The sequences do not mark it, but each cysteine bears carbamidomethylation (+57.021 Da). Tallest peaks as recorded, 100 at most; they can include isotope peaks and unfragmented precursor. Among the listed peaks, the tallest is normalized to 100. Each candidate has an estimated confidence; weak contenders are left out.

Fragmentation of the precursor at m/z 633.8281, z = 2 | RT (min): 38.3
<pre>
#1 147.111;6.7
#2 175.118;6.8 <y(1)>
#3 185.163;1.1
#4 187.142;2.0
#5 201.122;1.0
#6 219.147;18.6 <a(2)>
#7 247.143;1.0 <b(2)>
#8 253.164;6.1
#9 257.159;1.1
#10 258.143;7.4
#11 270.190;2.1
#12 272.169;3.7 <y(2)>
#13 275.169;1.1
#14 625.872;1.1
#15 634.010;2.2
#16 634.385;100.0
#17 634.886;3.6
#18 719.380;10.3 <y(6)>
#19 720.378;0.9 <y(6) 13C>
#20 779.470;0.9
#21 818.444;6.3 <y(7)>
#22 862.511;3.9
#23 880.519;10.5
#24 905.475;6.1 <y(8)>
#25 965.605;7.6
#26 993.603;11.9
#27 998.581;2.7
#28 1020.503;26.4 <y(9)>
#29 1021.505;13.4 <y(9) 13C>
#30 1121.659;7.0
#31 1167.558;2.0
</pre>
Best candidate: VFDSVGQVYPR - 99%
Modified residues: none; Molecular formula: C58H87N15O17; Calculated monoisotopic mass: 1265.6404 Da; Precursor error: +1.0 ppm; Explained intensity: 34%; Bond coverage: 6 of 10; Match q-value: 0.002; Residues the ladder does not order: V1-F2, G6-Y9

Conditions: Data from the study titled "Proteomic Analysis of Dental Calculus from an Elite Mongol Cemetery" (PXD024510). Experimental condition: organism: Homo sapiens; material: dental calculus (archaeological); extract: SP3 protein extraction, trypsin digest. Digestion was done with trypsin. The measurements were made on Q Exactive.